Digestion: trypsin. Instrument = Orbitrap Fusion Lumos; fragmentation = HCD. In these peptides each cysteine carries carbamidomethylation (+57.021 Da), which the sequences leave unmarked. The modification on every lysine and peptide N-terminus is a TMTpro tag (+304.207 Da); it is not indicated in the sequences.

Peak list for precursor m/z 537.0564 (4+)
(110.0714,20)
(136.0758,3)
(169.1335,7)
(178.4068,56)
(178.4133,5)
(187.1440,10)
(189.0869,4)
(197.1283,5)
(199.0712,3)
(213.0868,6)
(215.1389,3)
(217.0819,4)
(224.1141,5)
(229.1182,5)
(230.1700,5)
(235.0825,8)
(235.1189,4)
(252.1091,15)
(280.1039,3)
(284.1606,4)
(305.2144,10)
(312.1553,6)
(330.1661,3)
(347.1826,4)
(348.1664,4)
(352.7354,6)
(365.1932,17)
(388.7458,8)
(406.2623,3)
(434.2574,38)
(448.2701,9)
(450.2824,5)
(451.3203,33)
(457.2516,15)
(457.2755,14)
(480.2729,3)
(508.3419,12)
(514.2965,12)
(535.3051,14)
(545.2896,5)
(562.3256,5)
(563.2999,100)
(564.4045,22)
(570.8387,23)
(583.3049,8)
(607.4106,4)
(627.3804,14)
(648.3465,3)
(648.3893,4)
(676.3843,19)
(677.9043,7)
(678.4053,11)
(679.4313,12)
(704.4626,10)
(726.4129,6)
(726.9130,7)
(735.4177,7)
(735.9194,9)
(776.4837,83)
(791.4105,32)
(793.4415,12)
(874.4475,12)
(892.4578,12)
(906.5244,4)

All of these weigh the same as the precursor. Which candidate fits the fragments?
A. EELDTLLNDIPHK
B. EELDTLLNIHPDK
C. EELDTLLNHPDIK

The answer is C, EELDTLLNHPDIK.

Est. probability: 0.99
Fragment annotation: 451.32 = y1+; 564.40 = y2+; 679.43 = y3+; 776.48 = y4+; 388.75 = y4++; 457.28 = y5++; 514.30 = y6++; 570.84 = y7++; 627.38 = y8++; 677.90 = y9++; 735.42 = y10++; 434.26 = b1+; 563.30 = b2+; 676.38 = b3+; 791.41 = b4+; 892.46 = b5+; 448.27 = y5-H2O++; 562.33 = y7-NH3++; 726.41 = y10-H2O++; 545.29 = b2-H2O+; 874.45 = b5-H2O+; 406.26 = a1+; 535.31 = a2+; 648.39 = a3+; 187.14 = internal TL-CO; 189.09 = internal DT-CO; 197.13 = internal TL-H2O; 199.07 = internal DT-H2O; 213.09 = internal PD; 215.14 = internal TL; 217.08 = internal DT; 224.11 = internal NH-CO; 229.12 = internal LD; 235.12 = internal HP; 252.11 = internal NH; 312.16 = internal LDT-H2O; 330.17 = internal LDT; 365.19 = internal LNH; 110.07 = imm. H; 305.21 = intact tag; 678.41 = y9++ isotope; 726.91 = y10-H2O++ isotope; 735.92 = y10++ isotope